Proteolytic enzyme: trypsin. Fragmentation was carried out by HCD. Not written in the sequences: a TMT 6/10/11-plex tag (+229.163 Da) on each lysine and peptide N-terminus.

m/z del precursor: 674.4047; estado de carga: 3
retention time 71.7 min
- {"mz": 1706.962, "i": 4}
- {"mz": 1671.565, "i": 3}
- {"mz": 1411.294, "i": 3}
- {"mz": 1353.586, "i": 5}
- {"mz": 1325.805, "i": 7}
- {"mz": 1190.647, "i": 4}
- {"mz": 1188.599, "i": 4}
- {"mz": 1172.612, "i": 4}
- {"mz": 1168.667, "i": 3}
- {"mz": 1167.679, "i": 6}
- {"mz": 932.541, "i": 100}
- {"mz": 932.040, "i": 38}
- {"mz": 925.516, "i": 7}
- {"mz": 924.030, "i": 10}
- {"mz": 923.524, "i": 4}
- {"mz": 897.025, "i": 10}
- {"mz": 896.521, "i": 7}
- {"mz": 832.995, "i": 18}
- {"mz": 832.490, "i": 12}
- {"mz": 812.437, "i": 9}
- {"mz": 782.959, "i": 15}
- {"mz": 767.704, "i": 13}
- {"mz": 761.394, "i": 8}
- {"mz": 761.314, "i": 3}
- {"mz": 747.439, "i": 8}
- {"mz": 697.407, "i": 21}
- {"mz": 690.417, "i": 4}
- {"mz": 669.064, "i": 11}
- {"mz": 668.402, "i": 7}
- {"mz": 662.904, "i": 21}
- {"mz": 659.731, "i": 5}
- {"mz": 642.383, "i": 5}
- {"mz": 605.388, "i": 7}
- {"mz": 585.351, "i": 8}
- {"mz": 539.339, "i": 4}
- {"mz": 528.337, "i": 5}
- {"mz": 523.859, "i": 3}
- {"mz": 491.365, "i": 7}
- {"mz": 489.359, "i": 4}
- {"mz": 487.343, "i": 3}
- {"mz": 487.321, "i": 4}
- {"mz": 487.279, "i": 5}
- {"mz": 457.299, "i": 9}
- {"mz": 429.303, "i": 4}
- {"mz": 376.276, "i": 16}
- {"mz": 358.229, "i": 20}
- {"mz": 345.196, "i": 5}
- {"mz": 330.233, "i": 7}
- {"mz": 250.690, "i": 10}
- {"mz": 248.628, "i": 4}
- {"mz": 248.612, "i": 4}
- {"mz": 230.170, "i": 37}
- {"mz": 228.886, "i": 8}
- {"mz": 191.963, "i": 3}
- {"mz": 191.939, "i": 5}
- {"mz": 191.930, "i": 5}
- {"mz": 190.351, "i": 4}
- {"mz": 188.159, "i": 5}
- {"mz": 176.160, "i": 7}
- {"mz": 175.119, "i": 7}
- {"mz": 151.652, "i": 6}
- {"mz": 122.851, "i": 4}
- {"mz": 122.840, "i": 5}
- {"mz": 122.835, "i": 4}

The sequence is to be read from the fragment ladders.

Charge 3+ and m/z 674.4047 put the neutral mass of the precursor at 2020.192 Da.

y ions, from the C-terminus, starting at water plus a proton (19.018):
y1 376.276: +357.258 = K(+229.16)
y2 539.339: +163.063 = Y
y4 697.407: +158.068 = a gap that may be A + S, or G + T (this step gives no order)
y5 812.437: +115.030 = D
Mass difference, last y ion to MH+: 1208.76 = an unread stretch

b series, N-terminal end first, starting from the mass of a proton (1.007):
b1 358.229: +357.222 = Q with the terminal +229.16
b2 457.299: +99.070 = V
b3 528.337: +71.038 = A
b4 585.351: +57.014 = G
b5 642.383: +57.032 = G

Between the cleavages of b 642.383 and y 812.437, by the precursor mass: 567.39 = an unread stretch

The steps fix QVAGG<gap 567.39>D<gap 158.068>YK, where a mass stands for residues that they leave open.

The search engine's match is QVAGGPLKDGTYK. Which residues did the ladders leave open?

The gap of 567.39 is PLK[+229.1629], calculated 567.395.
The gap of 158.068 is GT, calculated 158.069.
Whole peptide: calculated 2020.193 Da, measured 2020.192.

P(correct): 99%
Marked peaks: [(230.170, "whole tag"), (330.233, "a(1)+"), (358.229, "b(1)+"), (376.276, "y(1)+"), (429.303, "a(2)+"), (457.299, "b(2)+"), (528.337, "b(3)+"), (539.339, "y(2)+"), (585.351, "b(4)+"), (605.388, "b(8)++"), (642.383, "b(5)+"), (662.904, "b(9)++"), (668.402, "prec-H2O+++"), (690.417, "y(8)++"), (697.407, "y(4)+"), (747.439, "y(10)++"), (782.959, "y(11)++"), (812.437, "y(5)+"), (832.490, "y(12)++"), (832.995, "y(12)++ M+1")]